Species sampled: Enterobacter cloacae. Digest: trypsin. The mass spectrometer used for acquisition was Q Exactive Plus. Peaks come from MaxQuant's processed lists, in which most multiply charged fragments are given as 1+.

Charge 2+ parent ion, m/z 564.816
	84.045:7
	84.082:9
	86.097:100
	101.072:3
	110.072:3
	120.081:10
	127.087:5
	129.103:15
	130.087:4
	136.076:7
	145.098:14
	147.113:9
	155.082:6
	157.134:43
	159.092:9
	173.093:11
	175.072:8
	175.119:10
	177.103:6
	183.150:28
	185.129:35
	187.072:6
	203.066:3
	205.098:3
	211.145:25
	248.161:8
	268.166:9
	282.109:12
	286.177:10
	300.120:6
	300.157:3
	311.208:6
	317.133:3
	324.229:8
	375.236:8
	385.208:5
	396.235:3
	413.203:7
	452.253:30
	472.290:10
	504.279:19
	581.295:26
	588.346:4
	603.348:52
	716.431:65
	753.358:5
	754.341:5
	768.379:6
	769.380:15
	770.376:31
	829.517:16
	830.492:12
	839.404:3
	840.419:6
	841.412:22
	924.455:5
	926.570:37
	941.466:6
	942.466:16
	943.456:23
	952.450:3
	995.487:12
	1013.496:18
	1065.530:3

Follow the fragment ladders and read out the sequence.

For the precursor at m/z 564.816 in charge state 2+, the neutral mass is 1127.617 Da.

y ions: C-terminus first, starting mass water plus a proton (19.018):
y1 175.119: +156.101 = R
y3 375.236: +200.117 = a gap (could be L/I + S, or T + V, in either order)
y4 504.279: +129.043 = E
y5 603.348: +99.069 = V
y6 716.431: +113.083 = L/I
y7 829.517: +113.086 = L/I
y8 926.570: +97.053 = P
Subtracting the last y ion from MH+: 202.05 = a gap (could be D + S, in either order)

b series, N-terminal end first, starting from the mass of a proton (1.007):
b2 203.066: +202.059 = a gap (could be A + M, or D + S, in either order)
b3 300.120: +97.054 = P
b4 413.203: +113.083 = L/I

Reading, N- to C-terminus: [202.059 Da]PLLVE[200.117 Da]R (unresolved stretches are given as masses). Each L may be isoleucine.

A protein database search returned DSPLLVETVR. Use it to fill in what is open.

202.059: DS, 202.059 by calculation
200.117: TV, 200.116 by calculation
Its calculated mass is 1127.619 Da, and the precursor gives 1127.617.

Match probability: 99%
Explained peaks:
84.045,imm(E-H2O)
86.097,imm(L/I)
175.072,a(2)
175.119,y(1)
203.066,b(2)
282.109,b(3)-H2O
300.120,b(3)
324.229,internal PLL
375.236,y(3)
385.208,a(4)
413.203,b(4)
504.279,y(4)
603.348,y(5)
716.431,y(6)
829.517,y(7)
926.570,y(8)